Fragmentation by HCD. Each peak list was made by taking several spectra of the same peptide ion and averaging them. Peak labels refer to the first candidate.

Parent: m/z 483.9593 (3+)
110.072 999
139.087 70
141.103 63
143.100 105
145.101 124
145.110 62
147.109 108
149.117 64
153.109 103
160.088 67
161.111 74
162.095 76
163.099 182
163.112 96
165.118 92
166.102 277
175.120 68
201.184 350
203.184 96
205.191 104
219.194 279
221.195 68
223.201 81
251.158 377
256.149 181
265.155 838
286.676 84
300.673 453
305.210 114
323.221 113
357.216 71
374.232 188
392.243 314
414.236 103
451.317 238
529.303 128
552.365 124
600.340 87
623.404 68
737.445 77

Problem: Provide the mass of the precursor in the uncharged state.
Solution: Result 1448.856 Da; calc: (m/z − 1.00728) × 3.

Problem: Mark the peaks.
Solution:
y1	451.32
y2	552.37
y3	623.40
y4	737.45
b1	392.24
b2	529.30
b2++	265.16
b3	600.34
b3++	300.67
b4++	357.22
b5++	414.24
b2-H2O++	256.15
Imm-H	110.07
whole tag	305.21

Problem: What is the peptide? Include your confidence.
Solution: [+304.2054]-SHALNATK[+304.2054]
P(correct): 99%

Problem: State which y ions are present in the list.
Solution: y1, y2, y3 and y4.

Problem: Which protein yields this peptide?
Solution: Large ribosomal subunit protein bL28 (rpmB, P0A7M2), residues 19 to 26.

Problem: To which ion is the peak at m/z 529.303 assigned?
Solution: m/z 529.303 is labelled b2, which refers to the first 2 residues (SH), charge 1+.

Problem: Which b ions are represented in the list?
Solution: b1, b2, b3, b4 and b5.